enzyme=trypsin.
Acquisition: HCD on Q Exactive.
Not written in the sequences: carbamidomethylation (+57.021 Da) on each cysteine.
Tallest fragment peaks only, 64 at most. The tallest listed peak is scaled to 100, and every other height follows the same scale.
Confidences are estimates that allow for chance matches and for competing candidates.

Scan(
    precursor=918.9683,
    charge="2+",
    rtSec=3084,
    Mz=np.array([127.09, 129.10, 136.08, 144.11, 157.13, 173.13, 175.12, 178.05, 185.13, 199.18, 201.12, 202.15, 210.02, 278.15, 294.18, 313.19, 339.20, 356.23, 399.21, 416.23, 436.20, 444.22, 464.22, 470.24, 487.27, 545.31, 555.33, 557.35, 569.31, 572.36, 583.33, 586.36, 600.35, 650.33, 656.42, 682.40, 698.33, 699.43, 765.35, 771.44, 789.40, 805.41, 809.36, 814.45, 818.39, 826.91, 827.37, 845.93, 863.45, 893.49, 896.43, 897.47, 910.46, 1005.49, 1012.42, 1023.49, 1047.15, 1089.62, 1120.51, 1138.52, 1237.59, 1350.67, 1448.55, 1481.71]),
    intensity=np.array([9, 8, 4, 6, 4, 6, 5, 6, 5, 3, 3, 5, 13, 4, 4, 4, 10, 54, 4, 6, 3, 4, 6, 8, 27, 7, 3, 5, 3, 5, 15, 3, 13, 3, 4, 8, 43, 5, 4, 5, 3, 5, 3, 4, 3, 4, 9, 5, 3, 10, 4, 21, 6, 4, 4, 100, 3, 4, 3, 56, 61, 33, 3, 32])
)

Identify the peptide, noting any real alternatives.
#1 ALK[Carbamyl]MIVDPVEPHGEMK [probable, 90%]

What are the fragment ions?
278.15 -> y2; 464.22 -> y4; 698.33 -> y6; 827.37 -> y7; 1023.49 -> y9; 1138.52 -> y10; 1237.59 -> y11; 1350.67 -> y12; 1481.71 -> y13; 826.91 -> y14^2+; 185.13 -> b2; 356.23 -> b3; 487.27 -> b4; 600.35 -> b5; 699.43 -> b6; 814.45 -> b7; 129.10 -> y1-18; 809.36 -> y7-18; 1005.49 -> y9-18; 1120.51 -> y10-18; 818.39 -> y14-17^2+; 339.20 -> b3-17; 470.24 -> b4-17; 583.33 -> b5-17; 682.40 -> b6-17; 893.49 -> b8-18; 157.13 -> a2; 572.36 -> a5; 910.46 -> p-17^2+; 416.23 -> LK[Carbamyl]M internal

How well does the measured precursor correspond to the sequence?
The calculated m/z is 918.9710, so the error is -2.9 ppm.